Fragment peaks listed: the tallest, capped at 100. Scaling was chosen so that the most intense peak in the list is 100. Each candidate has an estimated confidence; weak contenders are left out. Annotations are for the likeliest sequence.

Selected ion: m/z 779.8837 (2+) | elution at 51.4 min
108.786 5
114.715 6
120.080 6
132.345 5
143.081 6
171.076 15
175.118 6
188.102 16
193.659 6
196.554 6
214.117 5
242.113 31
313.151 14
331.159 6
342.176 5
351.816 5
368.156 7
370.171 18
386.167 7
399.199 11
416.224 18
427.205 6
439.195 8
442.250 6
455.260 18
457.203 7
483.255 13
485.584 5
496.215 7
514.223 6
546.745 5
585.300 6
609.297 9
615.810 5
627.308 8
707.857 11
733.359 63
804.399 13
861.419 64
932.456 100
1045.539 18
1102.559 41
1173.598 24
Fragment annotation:
175.118  y1
416.224  y4
733.359  y7
804.399  y8
861.419  y9
932.456  y10
1045.539  y11
1102.559  y12
1173.598  y13
707.857  y16^2
386.167  b5
457.203  b6
514.223  b7
627.308  b8
399.199  y4-NH3
368.156  b5-H2O
439.195  b6-H2O
496.215  b7-H2O
609.297  b8-H2O
143.081  internal AA
171.076  internal P(+15.99)G
242.113  internal P(+15.99)GA
313.151  internal P(+15.99)GAA
370.171  internal P(+15.99)GAAG
483.255  internal P(+15.99)GAAGI
120.080  Imm-F
Peptide: GSP(+15.99)GAAGIAGAP(+15.99)GFP(+15.99)GAR (confidence 0.65); else none of these (confidence 0.35)

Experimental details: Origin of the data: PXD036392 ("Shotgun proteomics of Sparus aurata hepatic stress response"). The biological material was derived from Sparus aurata. Label-free shotgun proteomics of gilthead seabream liver to characterise the hepatic stress response. Three separate trials (overcrowding, repeated net handling with air exposure, and hypoxia) each compared a control group with a challenged group in triplicate tanks, with two fish sampled per tank. The sample: material: liver; trial: net handling; time: 45 days. Digest: trypsin. MS used: Q Exactive.